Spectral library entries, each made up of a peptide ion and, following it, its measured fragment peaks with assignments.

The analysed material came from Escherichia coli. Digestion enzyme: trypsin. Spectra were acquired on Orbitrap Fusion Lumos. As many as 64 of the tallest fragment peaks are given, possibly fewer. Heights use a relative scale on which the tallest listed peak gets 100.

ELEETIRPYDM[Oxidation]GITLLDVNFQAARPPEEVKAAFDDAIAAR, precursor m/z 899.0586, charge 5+
120.0807 12 imm. F
129.1023 33
136.0756 23 imm. Y
143.1178 11 internal-GI-CO
171.1127 9 internal-GI
175.1188 12 y1
178.2827 14
185.1285 9 internal-AI
187.1441 29
197.1285 33
201.1235 9 internal-LD-CO
215.1389 100 a2
225.1234 15 b2-H2O
226.1549 9
229.1181 14 internal-LD
231.0972 10 internal-ET
241.0816 9
243.1336 13 b2
244.0928 18
329.1454 9 internal-DVN
342.1295 14
342.2022 11 internal-LLD
357.1768 12
443.2502 11 internal-TLLD
501.3143 30 y5
575.3096 10
584.2561 10 b5-H2O
611.3159 10
616.3403 23 y6
665.2970 10
727.8721 9
731.3668 18 y7
758.7292 8
782.3692 13 b13++
831.3995 9
850.4393 14 y16++
853.4438 20 b7-H2O
868.1094 8
871.4503 11 b7
878.4356 26 y8
905.4674 9 y25+++
936.9393 25
949.4717 36 y9
964.0060 10 y18++
964.5092 15 y18++ isotope
967.5250 9
977.1803 12
993.9871 9
999.5245 29 y19++
1020.5110 50 y10
1042.0082 9
1053.6085 12
1055.0420 11 y20-NH3++
1063.5514 38 y20++
1137.0863 28 y21++
1148.6061 13 y11
1194.1083 32 y22++
1200.0973 14
1228.5869 10 b10-H2O
1243.6453 17 y23++
1301.1594 17 y24++
1301.6591 42 y24++ isotope
1357.6973 17 y25++
1465.2653 11
Probability: 99%